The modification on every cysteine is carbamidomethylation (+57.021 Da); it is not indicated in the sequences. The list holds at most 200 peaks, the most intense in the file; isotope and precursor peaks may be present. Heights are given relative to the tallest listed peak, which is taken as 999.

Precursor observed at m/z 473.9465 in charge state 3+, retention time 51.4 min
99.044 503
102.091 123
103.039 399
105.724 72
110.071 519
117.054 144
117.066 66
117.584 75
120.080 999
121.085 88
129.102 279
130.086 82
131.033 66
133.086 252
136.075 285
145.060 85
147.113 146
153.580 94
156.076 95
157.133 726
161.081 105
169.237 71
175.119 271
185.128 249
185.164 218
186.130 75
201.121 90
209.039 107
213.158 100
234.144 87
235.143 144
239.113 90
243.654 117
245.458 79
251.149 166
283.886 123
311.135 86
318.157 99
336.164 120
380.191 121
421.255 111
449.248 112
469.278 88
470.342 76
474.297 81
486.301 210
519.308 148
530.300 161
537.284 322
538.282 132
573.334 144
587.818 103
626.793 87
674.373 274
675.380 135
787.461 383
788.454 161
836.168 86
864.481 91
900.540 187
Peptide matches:
1. LAPTHLLTSPLTR (prob. 99%)
PTMs: none | Molecular formula: C64H110N18O18 | Calculated mass: 1418.8245 Da | Precursor mass error: -4.8 ppm | Intensity explained: 36% | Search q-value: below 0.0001 | From protein: Phosphohistidine phosphatase SixA (NITMOv2_2101, A0A0K2GC44) | Protein positions: 46-58 | Observed mass: 1418.818 Da
Fragment ions: 110.071 H immonium | 157.133 a2 | 175.119 y1 | 185.128 b2 | 186.130 b2 iso1 | 235.143 y4-NH3²⁺ | 243.654 y4²⁺ | 336.164 internal PTH | 449.248 internal PTHL | 469.278 y4-NH3 | 486.301 y4 | 519.308 y9²⁺ | 573.334 y5 | 674.373 y6 | 675.380 y6 iso1 | 787.461 y7 | 900.540 y8

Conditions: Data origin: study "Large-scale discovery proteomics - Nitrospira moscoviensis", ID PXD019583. Sample origin: Nitrospira moscoviensis. Sample details: run type: fraction series; strain: M-1; genome: NZ_CP011801.1; material: cells; medium: NOB mineral salts medium with nitrite; setting: membrane bioreactor, steady state; extract: soluble protein fraction, high pH reversed-phase fractionated; fraction: high pH fraction 8. Protein cleavage by trypsin. Mass spectrometer used: Q Exactive.